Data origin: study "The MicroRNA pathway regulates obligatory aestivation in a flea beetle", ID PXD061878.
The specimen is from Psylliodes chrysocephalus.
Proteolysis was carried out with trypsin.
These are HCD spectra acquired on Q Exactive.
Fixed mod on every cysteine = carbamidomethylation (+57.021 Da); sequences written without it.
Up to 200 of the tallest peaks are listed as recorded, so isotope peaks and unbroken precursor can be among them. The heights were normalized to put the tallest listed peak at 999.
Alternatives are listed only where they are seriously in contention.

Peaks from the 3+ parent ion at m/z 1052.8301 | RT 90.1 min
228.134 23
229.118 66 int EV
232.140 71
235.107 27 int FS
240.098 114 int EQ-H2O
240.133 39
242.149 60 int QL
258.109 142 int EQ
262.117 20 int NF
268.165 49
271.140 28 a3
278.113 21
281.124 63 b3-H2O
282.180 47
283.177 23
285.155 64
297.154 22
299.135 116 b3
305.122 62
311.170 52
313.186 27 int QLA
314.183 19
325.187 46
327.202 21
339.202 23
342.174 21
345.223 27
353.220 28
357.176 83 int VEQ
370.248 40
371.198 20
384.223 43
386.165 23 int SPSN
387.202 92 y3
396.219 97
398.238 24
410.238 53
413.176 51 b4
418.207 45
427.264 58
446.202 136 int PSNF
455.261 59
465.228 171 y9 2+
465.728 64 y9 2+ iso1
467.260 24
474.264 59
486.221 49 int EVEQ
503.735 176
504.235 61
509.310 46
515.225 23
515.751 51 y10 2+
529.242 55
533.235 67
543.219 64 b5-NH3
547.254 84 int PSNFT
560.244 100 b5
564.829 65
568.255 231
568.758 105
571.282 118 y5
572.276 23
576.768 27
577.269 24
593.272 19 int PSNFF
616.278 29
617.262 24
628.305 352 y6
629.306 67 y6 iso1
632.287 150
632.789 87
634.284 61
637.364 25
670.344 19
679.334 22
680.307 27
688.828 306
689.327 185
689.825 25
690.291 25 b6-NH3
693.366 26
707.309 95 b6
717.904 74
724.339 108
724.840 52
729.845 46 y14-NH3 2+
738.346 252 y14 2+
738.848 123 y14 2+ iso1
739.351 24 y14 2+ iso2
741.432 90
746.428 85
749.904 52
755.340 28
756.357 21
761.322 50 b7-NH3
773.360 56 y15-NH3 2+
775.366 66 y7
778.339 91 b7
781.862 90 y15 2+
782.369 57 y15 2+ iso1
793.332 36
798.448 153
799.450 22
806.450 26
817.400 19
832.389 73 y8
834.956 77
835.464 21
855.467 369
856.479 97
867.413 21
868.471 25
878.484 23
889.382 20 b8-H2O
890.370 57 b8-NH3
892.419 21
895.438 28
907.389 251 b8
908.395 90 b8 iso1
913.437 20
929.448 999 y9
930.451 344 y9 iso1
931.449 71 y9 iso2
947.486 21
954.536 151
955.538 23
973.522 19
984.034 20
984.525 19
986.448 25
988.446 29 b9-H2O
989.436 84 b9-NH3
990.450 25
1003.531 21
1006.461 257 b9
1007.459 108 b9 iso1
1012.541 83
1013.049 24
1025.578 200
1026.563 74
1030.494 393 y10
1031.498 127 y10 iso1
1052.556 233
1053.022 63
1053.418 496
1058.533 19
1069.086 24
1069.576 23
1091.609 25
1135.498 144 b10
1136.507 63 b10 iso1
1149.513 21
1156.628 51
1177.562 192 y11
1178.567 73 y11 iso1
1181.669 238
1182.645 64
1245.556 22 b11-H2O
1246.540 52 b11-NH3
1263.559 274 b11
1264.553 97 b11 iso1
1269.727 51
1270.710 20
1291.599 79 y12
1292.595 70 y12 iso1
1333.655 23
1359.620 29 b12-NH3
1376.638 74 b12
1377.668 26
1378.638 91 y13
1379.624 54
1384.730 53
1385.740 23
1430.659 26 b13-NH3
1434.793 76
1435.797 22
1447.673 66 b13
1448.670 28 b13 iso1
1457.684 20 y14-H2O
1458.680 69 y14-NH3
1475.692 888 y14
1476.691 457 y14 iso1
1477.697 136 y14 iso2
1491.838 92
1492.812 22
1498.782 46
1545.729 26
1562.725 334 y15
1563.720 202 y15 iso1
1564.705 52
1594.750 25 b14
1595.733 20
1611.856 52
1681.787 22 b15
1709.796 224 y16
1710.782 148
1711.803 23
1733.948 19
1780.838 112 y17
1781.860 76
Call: NPSNFFAEVEQLAFSPSNFTPGFGPSPDR (99%)
Molecular formula: C144H202N36O45; Calculated monoisotopic mass: 3155.4625 Da; Error: +1.9 ppm; Explained intensity: 57%; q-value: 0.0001; Protein's organism: Psylliodes chrysocephalus